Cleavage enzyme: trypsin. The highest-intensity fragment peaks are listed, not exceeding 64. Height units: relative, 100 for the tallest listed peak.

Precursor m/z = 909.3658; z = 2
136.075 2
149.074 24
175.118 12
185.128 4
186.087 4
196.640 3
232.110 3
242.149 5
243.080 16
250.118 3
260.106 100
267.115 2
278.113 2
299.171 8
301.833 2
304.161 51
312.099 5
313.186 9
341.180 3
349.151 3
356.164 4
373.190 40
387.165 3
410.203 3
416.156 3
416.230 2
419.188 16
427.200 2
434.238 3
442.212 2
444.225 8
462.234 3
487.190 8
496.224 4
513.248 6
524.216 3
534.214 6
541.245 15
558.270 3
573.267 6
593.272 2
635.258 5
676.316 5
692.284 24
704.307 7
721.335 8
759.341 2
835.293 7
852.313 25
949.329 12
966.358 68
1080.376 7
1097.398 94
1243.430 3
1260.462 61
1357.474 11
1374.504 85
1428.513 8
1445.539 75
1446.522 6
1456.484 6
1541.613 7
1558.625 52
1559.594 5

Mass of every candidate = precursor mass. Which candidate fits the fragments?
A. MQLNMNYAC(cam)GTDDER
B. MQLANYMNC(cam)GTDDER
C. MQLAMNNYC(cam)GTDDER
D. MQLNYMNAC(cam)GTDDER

(B)
How many b and y ions match? 11 for A, 18 for B, 13 for C and 11 for D.

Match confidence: 99%
Peak assignments: {"b2": 260.106, "y9": 1097.398, "y11": 1374.504, "y12": 1445.539, "y8": 966.358, "y10": 1260.462, "y13": 1558.625, "y2": 304.161, "b3": 373.190, "y7": 852.313, "y6": 692.284, "y3": 419.188, "b2-NH3": 243.080, "b5-NH3": 541.245, "y1": 175.118, "y8-NH3": 949.329, "y11-NH3": 1357.474, "internal-QLA": 313.186, "internal-LAN": 299.171, "y12-NH3": 1428.513, "b6": 721.335, "b4": 444.225, "b6-NH3": 704.307, "y7-NH3": 835.293, "y9-NH3": 1080.376, "y4": 534.214, "y5": 635.258, "internal-QL": 242.149, "b3-NH3": 356.164, "internal-AN": 186.087, "internal-LA": 185.128, "internal-LANY": 462.234, "y10-NH3": 1243.430, "a2": 232.110, "internal-NY-CO": 250.118, "internal-ANY": 349.151, "b5": 558.270, "immonium Y": 136.075, "a4": 416.230, "b4-NH3": 427.200, "internal-NY": 278.113}